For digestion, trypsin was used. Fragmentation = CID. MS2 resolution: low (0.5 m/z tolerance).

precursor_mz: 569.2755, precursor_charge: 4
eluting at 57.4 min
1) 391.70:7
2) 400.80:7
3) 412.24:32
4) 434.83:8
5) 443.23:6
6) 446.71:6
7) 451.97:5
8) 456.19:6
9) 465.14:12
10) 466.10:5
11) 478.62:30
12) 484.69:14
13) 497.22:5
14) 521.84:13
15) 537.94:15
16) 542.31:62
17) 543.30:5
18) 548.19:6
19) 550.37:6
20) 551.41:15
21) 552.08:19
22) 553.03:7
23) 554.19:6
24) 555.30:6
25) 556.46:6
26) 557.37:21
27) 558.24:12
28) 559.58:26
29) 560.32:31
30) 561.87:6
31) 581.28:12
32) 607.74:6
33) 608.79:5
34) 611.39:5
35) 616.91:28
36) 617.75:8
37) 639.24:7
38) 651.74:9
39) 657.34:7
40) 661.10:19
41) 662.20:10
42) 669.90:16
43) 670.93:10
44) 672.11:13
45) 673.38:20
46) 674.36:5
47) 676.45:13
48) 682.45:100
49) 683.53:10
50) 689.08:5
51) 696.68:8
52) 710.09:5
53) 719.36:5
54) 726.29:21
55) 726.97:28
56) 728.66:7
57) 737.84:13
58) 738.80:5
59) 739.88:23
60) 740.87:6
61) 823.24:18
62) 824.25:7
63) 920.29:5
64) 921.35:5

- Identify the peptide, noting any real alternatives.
  QREGEAEELATELREDGWR (prob. 99%)

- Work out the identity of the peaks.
  465.14 is b8++ | 521.84 is b9++ | 557.37 is b10++ | 581.28 is y9++ | 616.91 is y10++ | 673.38 is y11++ | 737.84 is y12++

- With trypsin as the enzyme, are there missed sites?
  2, C-terminal to R2 and R14.